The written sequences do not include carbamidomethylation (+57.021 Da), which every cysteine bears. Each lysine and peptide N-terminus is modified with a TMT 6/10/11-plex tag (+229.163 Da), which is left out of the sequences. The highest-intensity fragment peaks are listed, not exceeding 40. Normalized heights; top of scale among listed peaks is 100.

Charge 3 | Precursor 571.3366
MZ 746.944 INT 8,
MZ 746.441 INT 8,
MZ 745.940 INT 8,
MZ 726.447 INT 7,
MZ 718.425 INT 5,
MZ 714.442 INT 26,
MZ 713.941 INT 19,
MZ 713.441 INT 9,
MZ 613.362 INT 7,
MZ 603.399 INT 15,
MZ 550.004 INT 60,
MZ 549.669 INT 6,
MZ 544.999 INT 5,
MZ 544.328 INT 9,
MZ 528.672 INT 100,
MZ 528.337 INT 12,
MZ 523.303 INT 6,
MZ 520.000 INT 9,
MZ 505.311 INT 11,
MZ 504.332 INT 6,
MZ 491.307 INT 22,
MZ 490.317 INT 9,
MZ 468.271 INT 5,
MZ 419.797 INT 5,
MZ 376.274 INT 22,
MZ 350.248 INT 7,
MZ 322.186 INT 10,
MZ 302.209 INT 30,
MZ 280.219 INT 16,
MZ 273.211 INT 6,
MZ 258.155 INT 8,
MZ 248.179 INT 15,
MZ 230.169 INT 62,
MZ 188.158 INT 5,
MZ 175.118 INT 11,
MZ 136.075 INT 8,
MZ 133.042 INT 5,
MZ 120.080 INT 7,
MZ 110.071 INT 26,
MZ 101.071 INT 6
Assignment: KM[+15.9949]M[+15.9949]LDLNK
Estimated confidence: fairly high
Modifications: oxidation on M2 and oxidation on M3 | Formula: C66[13C]12H137N14[15N]3O20S2 | Theoretical neutral mass: 1710.9981 Da | Mass error: -5.9 ppm | Explained intensity: 28% | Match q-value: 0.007 | Organism: Mus musculus | Measured neutral mass: 1710.988 Da | Order taken from the database: K1-L4
What each peak is:
230.17: intact tag
376.27: y1
490.32: y2
550.00: p-CH4SO^3
603.40: y3
718.43: y4

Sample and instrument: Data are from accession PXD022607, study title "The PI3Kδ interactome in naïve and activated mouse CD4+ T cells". Organism(s): Mus musculus. Conditions of this sample: material: CD4+ T cell blasts; extract: streptavidin affinity purification; mixed: p110δ-AviTag vs control pull-down, unstimulated vs TCR-stimulated. Peptides were produced with trypsin as the protease. Acquisition details: instrument Q Exactive Plus, fragmentation HCD.